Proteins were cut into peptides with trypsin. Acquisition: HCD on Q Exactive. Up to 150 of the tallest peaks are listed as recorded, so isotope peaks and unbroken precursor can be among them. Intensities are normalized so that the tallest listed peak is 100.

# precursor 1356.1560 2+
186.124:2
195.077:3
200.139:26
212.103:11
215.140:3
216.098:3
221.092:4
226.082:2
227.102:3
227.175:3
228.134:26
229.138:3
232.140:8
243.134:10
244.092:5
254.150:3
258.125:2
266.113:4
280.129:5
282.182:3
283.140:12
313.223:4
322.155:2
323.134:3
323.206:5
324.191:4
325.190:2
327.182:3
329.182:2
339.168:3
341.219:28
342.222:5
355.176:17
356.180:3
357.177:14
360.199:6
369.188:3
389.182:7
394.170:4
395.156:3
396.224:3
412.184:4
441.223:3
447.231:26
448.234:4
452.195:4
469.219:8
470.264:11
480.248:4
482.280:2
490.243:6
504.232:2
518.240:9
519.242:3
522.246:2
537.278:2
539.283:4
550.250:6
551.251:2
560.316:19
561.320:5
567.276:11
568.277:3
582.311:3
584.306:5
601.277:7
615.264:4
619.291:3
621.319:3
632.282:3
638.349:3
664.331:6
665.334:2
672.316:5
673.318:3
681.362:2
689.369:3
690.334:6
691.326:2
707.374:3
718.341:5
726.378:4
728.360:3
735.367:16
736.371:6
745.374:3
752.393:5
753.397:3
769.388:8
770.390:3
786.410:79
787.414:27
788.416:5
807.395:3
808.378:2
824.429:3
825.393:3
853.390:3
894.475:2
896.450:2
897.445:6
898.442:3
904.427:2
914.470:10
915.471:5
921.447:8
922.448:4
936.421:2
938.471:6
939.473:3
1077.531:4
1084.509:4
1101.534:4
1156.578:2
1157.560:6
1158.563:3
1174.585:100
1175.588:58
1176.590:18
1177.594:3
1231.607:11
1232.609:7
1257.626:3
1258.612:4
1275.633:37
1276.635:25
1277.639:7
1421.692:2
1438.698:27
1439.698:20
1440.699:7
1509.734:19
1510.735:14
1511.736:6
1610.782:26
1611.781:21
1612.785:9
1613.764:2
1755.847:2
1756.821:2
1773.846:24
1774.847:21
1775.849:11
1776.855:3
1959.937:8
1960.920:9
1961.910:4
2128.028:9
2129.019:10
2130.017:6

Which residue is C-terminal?
Arginine (R).

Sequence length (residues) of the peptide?
It has 23 residues.

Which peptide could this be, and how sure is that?
NLLENPAWYTAYTPYQPEISQGR
Reliability: confident, 99%
Next best: none close

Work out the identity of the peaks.
a2 (200.139), int NP (212.103), int LE-CO (215.140), int SQ (216.098), int EN-H2O (226.082), int PE (227.102), int LL (227.175), b2 (228.134), b2 M+1 (229.138), y2 (232.140), int LE (243.134), int EN (244.092), int AW (258.125), int NPA (283.140), a3 (313.223), b3-H2O (323.206), b3-NH3 (324.191), int ISQ (329.182), int LEN-H2O (339.168), b3 (341.219), b3 M+1 (342.222), int PAW (355.176), int PAW M+1 (356.180), int LEN (357.177), y3 (360.199), int PYQ (389.182), int ENPA (412.184), y4 (447.231), y4 M+1 (448.234), int NPAW (469.219), b4 (470.264), int PAWY (518.240), int PAWY M+1 (519.242), y5 (560.316), y5 M+1 (561.320), b5-NH3 (567.276), b5-NH3 M+1 (568.277), b5 (584.306), int PAWYT (619.291), b6-NH3 (664.331), b6-NH3 M+1 (665.334), b6 (681.362), int PYQPEI (728.360), b7-NH3 (735.367), b7-NH3 M+1 (736.371), b7 (752.393), b7 M+1 (753.397), y7-NH3 (769.388), y7-NH3 M+1 (770.390), y7 (786.410), y7 M+1 (787.414), y7 M+2 (788.416), y8-NH3 (897.445), y8-NH3 M+1 (898.442), y8 (914.470), y8 M+1 (915.471), b8-NH3 (921.447), b8-NH3 M+1 (922.448), b8 (938.471), b8 M+1 (939.473), y9 (1077.531), b9-NH3 (1084.509), b9 (1101.534), y10-H2O (1156.578), y10-NH3 (1157.560), y10-NH3 M+1 (1158.563), y10 (1174.585), y10 M+1 (1175.588), y10 M+2 (1176.590), y10 M+3 (1177.594), y11-H2O (1257.626), y11-NH3 (1258.612), y11 (1275.633), y11 M+1 (1276.635), y11 M+2 (1277.639), y12 (1438.698), y12 M+1 (1439.698), y12 M+2 (1440.699), y13 (1509.734), y13 M+1 (1510.735), y13 M+2 (1511.736), y14 (1610.782), y14 M+1 (1611.781), y14 M+2 (1612.785), y15-H2O (1755.847), y15-NH3 (1756.821), y15 (1773.846), y15 M+1 (1774.847), y15 M+2 (1775.849), y15 M+3 (1776.855), y16 (1959.937), y18 (2128.028), y18 M+1 (2129.019), y18 M+2 (2130.017)

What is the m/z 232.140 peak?
The ion at m/z 232.140 is y2, corresponding to the last 2 residues (GR), charge 1+.

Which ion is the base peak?
The peak at m/z 1174.585 is the ion y10, which here means the last 10 residues (PYQPEISQGR), charge 1+.

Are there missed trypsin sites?
It has none.